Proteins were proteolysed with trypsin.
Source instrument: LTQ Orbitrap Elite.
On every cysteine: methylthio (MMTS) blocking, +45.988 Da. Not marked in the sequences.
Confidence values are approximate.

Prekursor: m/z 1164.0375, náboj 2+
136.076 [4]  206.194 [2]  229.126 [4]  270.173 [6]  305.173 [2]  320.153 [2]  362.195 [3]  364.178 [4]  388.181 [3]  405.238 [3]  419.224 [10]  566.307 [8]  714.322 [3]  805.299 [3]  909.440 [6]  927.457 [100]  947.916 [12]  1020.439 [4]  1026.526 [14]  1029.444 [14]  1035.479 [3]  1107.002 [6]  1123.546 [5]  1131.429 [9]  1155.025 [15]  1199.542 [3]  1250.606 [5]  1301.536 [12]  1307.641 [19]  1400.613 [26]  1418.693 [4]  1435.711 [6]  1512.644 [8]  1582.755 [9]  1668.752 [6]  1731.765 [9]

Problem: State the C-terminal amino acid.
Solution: K (lysine).

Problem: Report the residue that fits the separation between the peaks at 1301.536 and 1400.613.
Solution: Observed difference: 99.077. Matching residue: valine (V). Residue mass: 99.068.

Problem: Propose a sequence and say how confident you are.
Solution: LGVYYCFQGSHVPYTFGGGTK
Estimated confidence: confident

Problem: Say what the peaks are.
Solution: 136.076 is imm Y | 419.224 is y_5 | 909.440 is y_9-H2O | 927.457 is y_9 | 947.916 is y_17++ | 1020.439 is b_8 | 1026.526 is y_10 | 1029.444 is y_18++ | 1155.025 is prec-H2O++ | 1250.606 is y_12 | 1301.536 is b_11 | 1307.641 is y_13 | 1400.613 is b_12 | 1418.693 is y_14-NH3 | 1435.711 is y_14 | 1582.755 is y_15 | 1731.765 is y_16